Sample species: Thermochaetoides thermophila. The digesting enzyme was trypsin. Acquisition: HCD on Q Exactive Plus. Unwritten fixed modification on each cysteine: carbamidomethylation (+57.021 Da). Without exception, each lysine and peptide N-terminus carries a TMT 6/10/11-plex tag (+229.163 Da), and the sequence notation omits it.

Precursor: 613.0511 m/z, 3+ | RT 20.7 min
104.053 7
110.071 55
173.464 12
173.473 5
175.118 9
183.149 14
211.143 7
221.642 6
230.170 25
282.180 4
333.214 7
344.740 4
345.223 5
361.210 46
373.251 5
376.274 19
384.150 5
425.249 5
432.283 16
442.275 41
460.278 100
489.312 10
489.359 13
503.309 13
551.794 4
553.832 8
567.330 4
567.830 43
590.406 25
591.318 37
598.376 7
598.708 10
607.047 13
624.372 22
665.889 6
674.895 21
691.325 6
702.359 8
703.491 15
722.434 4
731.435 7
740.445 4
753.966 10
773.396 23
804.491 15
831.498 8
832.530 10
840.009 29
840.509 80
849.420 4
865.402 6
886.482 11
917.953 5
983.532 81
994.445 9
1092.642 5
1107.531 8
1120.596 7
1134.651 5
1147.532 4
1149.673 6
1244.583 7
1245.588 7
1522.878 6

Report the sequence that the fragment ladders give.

Taking the precursor at m/z 613.0511 with its charge of 3+, we get a neutral mass of 1836.131 Da.

y series, C-terminal end first, starting from the mass of water plus a proton (19.018):
y1 376.274: +357.256 = K(+229.16)
y2 489.359: +113.085 = L/I
y3 590.406: +101.047 = T
y4 703.491: +113.085 = L/I
y5 832.530: +129.039 = E
y7 1092.642: +260.112 = a gap that may be L/I + M(+15.99), or P + Y (this step gives no order)
y8 1149.673: +57.031 = G
Intact peptide (MH+) less the final y ion: 687.47 = a gap that may be K(+229.16) + T, after taking off the terminal +229.16 (this step gives no order)

Reading, N- to C-terminus: [687.47 Da]G[260.112 Da]ELTLK (unresolved stretches are given as masses). Any L could be I.

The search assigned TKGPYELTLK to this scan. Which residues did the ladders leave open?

687.47 = [+229.1629]-TK[+229.1629] (calculated 687.469)
260.112 = PY (calculated 260.116)
Calculated mass 1836.133 Da; observed 1836.131 Da.

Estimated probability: 99%
Fragment matches: 230.170 cleaved tag | 344.740 b2++ | 373.251 b3++ | 376.274 y1 | 489.359 y2 | 503.309 b5++ | 567.830 b6++ | 590.406 y3 | 607.047 precursor-H2O+++ | 624.372 b7++ | 665.889 b8-H2O++ | 674.895 b8++ | 703.491 y4 | 722.434 b9-H2O++ | 731.435 b9++ | 753.966 y9++ | 832.530 y5 | 1092.642 y7 | 1134.651 b6 | 1149.673 y8